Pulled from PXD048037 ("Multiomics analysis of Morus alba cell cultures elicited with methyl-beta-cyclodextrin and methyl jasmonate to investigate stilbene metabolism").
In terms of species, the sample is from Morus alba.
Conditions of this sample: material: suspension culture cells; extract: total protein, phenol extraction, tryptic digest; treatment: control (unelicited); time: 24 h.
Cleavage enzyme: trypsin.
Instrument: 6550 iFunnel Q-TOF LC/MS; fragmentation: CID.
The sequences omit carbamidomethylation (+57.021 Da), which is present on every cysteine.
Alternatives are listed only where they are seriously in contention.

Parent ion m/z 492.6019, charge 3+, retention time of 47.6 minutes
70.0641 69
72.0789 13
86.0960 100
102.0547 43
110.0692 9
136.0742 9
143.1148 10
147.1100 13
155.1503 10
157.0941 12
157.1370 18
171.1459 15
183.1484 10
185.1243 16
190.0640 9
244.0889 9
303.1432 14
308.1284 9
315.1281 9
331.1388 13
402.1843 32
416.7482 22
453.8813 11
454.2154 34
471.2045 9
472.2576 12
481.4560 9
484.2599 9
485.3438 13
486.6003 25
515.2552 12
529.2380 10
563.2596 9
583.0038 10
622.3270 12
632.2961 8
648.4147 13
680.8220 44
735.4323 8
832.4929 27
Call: CGIAIEPSYPIKK
How sure: high, 99%
Close rivals: none found
Molecular formula: C67H110N16O19S
Observed mass: 1474.784 Da
Residues the ladder does not order: C1-I3, P10-K12
Marked peaks:
70.0641 69 Imm-P
72.0789 13 n/a
86.0960 100 Imm-L/I
102.0547 43 Imm-E
110.0692 9 n/a
136.0742 9 Imm-Y
143.1148 10 n/a
147.1100 13 y1
155.1503 10 n/a
157.0941 12 n/a
157.1370 18 n/a
171.1459 15 n/a
183.1484 10 n/a
185.1243 16 n/a
190.0640 9 a2
244.0889 9 n/a
303.1432 14 a3
308.1284 9 n/a
315.1281 9 n/a
331.1388 13 b3
402.1843 32 b4
416.7482 22 y7^2+
453.8813 11 n/a
454.2154 34 n/a
471.2045 9 n/a
472.2576 12 y8-18^2+
481.4560 9 n/a
484.2599 9 n/a
485.3438 13 y4
486.6003 25 precursor-18^3+
515.2552 12 b5
529.2380 10 n/a
563.2596 9 n/a
583.0038 10 n/a
622.3270 12 n/a
632.2961 8 n/a
648.4147 13 y5
680.8220 44 n/a
735.4323 8 y6
832.4929 27 y7